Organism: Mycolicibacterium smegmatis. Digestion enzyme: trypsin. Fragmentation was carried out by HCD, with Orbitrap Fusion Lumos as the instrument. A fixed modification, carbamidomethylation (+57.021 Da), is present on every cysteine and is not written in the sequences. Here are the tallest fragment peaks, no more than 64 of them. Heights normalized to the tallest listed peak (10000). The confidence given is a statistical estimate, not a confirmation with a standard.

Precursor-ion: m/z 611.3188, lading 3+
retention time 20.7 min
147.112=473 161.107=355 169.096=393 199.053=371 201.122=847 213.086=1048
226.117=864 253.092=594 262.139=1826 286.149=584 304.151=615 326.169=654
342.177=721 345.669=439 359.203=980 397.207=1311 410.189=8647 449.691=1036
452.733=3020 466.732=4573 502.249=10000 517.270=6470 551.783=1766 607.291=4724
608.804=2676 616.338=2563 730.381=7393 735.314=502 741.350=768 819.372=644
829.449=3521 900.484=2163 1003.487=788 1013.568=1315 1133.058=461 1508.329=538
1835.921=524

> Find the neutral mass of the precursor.
The m/z less the proton mass (1.00728), all multiplied by 3, is 1830.935 Da.

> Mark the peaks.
{"b9++": 502.249, "b7++": 410.189, "y7": 730.381, "y5": 517.270, "b5": 607.291, "b8++": 466.732, "y8": 829.449, "b11++": 608.804, "y6": 616.338, "y9": 900.484, "b10++": 551.783, "y10": 1013.568, "internal PDIA": 397.207, "internal PD": 213.086, "y3": 359.203, "b9": 1003.487, "y3-NH3": 342.177, "internal PDI": 326.169, "b7": 819.372, "b5++": 304.151, "b2": 286.149}

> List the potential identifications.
{"ERPSHPDIAVNVGTPSR": "very high"}

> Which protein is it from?
Decaprenylphosphoryl-5-phosphoribose phosphatase (MSMEG_6402, A0R627), residues 84 to 100.

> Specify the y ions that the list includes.
y3, y5, y6, y7, y8, y9 and y10.

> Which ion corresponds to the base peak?
m/z 502.249 is labelled b9++, which refers to the first 9 residues (ERPSHPDIA), charge 2+.

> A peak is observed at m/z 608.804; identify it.
m/z: 608.804 | Ion: b11++ | Description: the first 11 residues (ERPSHPDIAVN), charge 2+